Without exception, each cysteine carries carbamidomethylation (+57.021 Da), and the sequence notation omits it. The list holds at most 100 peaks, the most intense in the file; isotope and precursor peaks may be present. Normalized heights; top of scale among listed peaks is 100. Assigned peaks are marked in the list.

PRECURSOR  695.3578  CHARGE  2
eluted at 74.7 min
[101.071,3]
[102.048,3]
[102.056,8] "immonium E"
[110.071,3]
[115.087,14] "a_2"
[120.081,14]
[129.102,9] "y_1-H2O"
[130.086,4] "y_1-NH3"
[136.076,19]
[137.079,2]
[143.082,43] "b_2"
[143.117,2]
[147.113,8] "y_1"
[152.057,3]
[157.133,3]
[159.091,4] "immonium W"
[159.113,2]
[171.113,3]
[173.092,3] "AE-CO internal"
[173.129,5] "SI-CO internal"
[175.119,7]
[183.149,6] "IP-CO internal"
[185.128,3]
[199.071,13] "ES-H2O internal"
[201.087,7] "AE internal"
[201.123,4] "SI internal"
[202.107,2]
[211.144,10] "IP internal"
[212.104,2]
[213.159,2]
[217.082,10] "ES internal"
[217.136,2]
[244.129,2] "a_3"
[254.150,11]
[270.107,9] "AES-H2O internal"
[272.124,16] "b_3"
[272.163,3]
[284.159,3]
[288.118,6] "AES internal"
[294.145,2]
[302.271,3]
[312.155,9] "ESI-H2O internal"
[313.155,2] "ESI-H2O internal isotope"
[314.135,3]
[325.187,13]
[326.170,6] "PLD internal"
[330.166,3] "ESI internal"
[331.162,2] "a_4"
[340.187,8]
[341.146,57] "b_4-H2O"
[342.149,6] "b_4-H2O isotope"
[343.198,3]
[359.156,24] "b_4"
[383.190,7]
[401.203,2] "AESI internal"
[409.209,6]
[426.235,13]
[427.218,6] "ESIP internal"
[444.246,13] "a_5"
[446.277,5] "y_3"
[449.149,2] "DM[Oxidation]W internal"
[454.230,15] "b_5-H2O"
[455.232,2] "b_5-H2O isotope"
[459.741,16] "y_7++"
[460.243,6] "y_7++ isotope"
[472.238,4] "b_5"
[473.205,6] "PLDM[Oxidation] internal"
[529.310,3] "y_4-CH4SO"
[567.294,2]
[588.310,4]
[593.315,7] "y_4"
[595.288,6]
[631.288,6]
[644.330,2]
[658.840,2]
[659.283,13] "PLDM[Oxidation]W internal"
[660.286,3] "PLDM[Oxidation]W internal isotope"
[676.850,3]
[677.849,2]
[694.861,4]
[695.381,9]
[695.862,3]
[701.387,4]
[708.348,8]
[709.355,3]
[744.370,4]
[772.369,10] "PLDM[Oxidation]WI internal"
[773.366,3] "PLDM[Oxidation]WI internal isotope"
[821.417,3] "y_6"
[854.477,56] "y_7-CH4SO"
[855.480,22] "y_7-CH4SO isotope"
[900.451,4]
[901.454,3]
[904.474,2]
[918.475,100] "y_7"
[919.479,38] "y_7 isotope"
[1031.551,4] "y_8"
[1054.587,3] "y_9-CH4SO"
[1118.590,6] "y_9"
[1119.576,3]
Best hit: AAESIPLDM[Oxidation]WIK
How sure: 99%
Calculated monoisotopic mass: 1388.7010 Da
Intensity explained: 74%
Protein: Ferredoxin--nitrite reductase, chloroplastic (Esi_0003_0129, D7FVZ4)
Residues: 350-361

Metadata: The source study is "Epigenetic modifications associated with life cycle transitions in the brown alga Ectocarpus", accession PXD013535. The sample material stems from Ectocarpus siliculosus. Sample conditions: strain: Ec32; material: histones from isolated nuclei; extract: acid-extracted histones, SDS-PAGE gel band, protease digest. Digestion: trypsin. Acquired on Q Exactive HF-X with HCD.